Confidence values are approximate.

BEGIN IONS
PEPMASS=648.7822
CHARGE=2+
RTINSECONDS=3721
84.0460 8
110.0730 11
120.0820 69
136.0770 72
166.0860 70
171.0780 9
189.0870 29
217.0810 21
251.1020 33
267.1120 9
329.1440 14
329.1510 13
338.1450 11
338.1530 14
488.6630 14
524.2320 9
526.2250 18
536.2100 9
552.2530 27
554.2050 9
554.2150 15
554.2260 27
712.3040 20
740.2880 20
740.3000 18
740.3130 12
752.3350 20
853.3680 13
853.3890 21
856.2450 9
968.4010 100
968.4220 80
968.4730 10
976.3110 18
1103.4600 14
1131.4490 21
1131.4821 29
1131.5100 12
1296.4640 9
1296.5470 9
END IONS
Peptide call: SEAEHWLDYF (very strong)
Modifications: none
Bonds covered: 6 of 9
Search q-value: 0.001
Order taken from the database: S1-E2, A3-H5
Marked peaks: immonium H = 110.0730, immonium F = 120.0820, immonium Y = 136.0770, y(1) = 166.0860, a(2) = 189.0870, b(2) = 217.0810, y(2) = 329.1510, AEH internal = 338.1450, a(5) = 526.2250, b(5)-H2O = 536.2100, HWLD internal = 552.2530, b(5) = 554.2150, a(6) = 712.3040, b(6) = 740.3000, b(7) = 853.3890, b(8) = 968.4010, b(9) = 1131.4821, prec = 1296.5470

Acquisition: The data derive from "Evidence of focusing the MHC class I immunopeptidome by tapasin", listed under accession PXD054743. Source organism: Homo sapiens. Recorded for this sample: strain: LCL 721.220; material: B-lymphoblast cell line; genotype: HLA-B*44:05 with tapasin; extract: MHC class I immunoaffinity purified peptides, acid eluted; fraction: 6. Note that the peptides were measured with no protease digestion. Acquired on TripleTOF 5600.